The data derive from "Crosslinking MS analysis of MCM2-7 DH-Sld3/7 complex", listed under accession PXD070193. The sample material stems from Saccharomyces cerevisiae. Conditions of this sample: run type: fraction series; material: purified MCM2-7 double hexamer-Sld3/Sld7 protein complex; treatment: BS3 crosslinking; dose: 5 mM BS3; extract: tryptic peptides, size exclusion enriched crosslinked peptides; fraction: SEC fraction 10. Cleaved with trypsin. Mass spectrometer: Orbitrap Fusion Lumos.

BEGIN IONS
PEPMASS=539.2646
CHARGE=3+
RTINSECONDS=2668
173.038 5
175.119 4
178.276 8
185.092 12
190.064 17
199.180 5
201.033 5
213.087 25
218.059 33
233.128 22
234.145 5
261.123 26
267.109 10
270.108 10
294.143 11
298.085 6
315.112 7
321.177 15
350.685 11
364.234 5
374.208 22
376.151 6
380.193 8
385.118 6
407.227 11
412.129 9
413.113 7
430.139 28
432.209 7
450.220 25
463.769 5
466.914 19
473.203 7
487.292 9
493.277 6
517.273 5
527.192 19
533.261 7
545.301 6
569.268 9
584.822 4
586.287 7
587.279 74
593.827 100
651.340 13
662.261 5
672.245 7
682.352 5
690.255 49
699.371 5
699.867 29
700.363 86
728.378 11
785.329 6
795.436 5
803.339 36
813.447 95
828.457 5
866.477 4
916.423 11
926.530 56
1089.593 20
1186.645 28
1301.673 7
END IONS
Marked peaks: 234.145 y2, 321.177 y3, 450.220 y4, 587.279 y5, 294.143 y5²⁺, 700.363 y6, 350.685 y6²⁺, 813.447 y7, 407.227 y7²⁺, 926.530 y8, 463.769 y8²⁺, 1089.593 y9, 545.301 y9²⁺, 1186.645 y10, 593.827 y10²⁺, 1301.673 y11, 651.340 y11²⁺, 699.867 y12²⁺, 466.914 y12³⁺, 728.378 y13²⁺, 218.059 b2, 315.112 b3, 430.139 b4, 527.192 b5, 690.255 b6, 803.339 b7, 916.423 b8, 432.209 y4-H2O, 569.268 y5-H2O, 682.352 y6-H2O, 795.436 y7-H2O, 584.822 y10-H2O²⁺, 412.129 b4-H2O, 672.245 b6-H2O, 785.329 b7-H2O, 190.064 a2, 662.261 a6, 533.261 precursor-H2O³⁺, 185.092 internal PD-CO, 213.087 internal PD, 233.128 internal PY-CO, 261.123 internal PY, 267.109 internal HE, 270.108 internal GPD, 364.234 internal IIH, 374.208 internal PYI, 376.151 internal DPY, 380.193 internal IHE, 473.203 internal PDPY, 487.292 internal PYII, 493.277 internal IIHE, 586.287 internal PDPYI, 699.371 internal PDPYII
Sequences that fit:
1. C[Carbamidomethyl]GPDPYIIIHESSK (confidence 0.99)
PTMs: carbamidomethylation on C1
Molecular formula: C71H110N18O23S
Theoretical neutral mass: 1614.7712 Da
Precursor mass error: +0.5 ppm
Bond coverage: 12 of 13
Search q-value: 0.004
From protein: Minichromosome maintenance protein 5 (MCM5, P29496)
Position in protein: 236-249
Measured neutral mass: 1614.772 Da